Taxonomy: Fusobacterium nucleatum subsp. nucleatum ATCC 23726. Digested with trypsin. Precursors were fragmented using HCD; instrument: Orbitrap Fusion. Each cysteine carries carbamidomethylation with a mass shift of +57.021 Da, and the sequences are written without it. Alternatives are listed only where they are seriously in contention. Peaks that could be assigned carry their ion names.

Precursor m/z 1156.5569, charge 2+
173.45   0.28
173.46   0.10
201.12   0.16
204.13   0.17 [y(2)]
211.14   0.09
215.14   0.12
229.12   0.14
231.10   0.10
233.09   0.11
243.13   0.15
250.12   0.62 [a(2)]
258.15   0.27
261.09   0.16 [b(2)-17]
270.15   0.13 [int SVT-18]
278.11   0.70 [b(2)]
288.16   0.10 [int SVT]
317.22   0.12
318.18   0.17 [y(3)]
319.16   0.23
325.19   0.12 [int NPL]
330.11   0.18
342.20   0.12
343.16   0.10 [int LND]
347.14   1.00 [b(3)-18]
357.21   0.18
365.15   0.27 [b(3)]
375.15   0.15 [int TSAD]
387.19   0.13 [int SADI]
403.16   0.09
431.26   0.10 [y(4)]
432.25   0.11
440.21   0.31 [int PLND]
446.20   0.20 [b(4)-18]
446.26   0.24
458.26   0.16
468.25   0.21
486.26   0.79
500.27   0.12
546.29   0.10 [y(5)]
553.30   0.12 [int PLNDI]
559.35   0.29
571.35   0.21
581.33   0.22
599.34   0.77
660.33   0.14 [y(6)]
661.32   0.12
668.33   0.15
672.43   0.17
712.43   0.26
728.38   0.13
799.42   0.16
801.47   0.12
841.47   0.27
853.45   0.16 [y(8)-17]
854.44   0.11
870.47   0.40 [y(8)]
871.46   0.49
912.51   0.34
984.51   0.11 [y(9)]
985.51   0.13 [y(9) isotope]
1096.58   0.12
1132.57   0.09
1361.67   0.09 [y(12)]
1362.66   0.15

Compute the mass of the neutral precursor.
It comes to 2311.099 Da, via (m/z − 1.00728) × 2.

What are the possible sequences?
NYSVTSADITEFNPLNDINGK
Chance of being right: 99%
Other possibilities: n/a